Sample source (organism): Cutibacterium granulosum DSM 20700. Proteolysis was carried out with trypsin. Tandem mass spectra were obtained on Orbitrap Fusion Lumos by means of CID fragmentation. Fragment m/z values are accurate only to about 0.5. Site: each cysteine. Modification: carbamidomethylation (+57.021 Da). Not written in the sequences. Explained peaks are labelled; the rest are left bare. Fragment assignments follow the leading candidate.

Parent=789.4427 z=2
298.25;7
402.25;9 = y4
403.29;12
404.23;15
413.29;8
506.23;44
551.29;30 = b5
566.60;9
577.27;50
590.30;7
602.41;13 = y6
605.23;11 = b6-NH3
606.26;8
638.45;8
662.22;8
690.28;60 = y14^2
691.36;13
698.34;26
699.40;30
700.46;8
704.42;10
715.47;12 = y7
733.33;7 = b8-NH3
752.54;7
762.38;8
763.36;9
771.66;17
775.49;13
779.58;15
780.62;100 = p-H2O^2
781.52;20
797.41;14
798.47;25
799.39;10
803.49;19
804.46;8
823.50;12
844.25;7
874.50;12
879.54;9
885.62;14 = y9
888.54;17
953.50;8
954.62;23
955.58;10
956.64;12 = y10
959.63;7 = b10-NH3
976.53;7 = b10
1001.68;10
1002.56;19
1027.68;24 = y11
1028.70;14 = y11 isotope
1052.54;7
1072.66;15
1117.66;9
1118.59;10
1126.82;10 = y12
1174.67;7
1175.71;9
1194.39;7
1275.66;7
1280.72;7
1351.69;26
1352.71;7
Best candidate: QAHDVAAGLLSLGLGR
Certainty: high
Modifications: none
Formula: C68H116N22O21
Theoretical neutral mass: 1576.8685 Da
Backbone bonds with an ion: 8 of 15
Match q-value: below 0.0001
Neutral mass: 1576.871 Da
Residues the ladder does not order: Q1-A2, H3-D4, G8-L9, S11-L12, G13-R16